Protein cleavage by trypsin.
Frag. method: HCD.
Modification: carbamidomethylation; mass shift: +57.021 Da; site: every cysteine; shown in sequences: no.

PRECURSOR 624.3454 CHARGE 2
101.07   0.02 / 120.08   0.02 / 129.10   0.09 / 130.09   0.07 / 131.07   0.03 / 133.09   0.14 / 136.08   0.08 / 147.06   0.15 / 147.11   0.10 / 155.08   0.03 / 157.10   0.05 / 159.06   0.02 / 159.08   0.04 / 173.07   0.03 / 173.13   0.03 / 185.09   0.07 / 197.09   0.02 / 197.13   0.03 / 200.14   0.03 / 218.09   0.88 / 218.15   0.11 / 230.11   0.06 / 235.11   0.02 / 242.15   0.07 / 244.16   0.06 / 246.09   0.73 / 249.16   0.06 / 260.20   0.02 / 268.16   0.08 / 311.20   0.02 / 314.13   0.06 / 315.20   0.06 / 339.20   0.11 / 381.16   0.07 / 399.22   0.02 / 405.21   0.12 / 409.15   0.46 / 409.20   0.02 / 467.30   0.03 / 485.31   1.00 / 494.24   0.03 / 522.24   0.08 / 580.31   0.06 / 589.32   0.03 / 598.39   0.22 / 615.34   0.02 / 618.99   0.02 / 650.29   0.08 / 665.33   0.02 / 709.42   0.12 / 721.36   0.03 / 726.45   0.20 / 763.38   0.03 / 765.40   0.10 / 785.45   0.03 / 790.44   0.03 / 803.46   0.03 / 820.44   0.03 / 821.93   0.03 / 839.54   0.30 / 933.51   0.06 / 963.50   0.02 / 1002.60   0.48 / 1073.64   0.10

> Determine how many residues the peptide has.
11 residues in total.

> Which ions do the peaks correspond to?
101.07: Q immonium, 129.10: y1-H2O, 130.09: y1-NH3, 136.08: Y immonium, 147.06: a1, 147.11: y1, 155.08: internal PG, 200.14: y2-H2O, 218.09: a2, 218.15: y2, 235.11: internal AY, 242.15: internal LQ, 246.09: b2, 268.16: internal IPG, 339.20: internal QIP, 381.16: a3, 405.21: internal YLQ, 409.15: b3, 485.31: y5, 494.24: a4, 522.24: b4, 598.39: y6, 615.34: precursor-H2O^2, 650.29: b5, 709.42: y7-NH3, 726.45: y7, 763.38: b6, 839.54: y8, 1002.60: y9, 1073.64: y10

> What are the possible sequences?
[Carbamyl]-MAYLQIPGIAK
Match probability: 99%
Could also be: none close

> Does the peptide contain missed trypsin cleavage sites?
None were missed.